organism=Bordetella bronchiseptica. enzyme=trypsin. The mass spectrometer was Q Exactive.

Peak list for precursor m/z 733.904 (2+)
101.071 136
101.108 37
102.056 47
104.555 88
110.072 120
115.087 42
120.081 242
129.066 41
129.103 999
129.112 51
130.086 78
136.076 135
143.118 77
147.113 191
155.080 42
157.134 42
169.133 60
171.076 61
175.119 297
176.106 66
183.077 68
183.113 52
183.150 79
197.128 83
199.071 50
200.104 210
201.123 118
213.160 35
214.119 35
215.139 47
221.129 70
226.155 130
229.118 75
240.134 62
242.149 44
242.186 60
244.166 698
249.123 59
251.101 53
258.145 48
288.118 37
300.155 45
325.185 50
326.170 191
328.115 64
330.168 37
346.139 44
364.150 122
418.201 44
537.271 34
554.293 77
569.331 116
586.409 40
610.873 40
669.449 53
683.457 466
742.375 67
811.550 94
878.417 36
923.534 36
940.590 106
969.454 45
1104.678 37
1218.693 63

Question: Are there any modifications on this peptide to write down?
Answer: None to report.

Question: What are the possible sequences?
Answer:
1. FTDYEKPGLLKR [99%]

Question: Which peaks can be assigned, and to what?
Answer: 175.119 = y1 | 586.409 = y5 | 683.457 = y6 | 811.550 = y7 | 940.590 = y8 | 1218.693 = y10 | 249.123 = b2 | 364.150 = b3 | 346.139 = b3-H2O | 221.129 = a2 | 101.108 = imm(K) | 102.056 = imm(E) | 120.081 = imm(F) | 129.112 = imm(R) | 136.076 = imm(Y)

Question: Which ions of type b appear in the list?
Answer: b2 and b3.

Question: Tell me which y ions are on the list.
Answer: y1, y5, y6, y7, y8 and y10.

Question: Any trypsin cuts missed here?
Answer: 1, located after K11.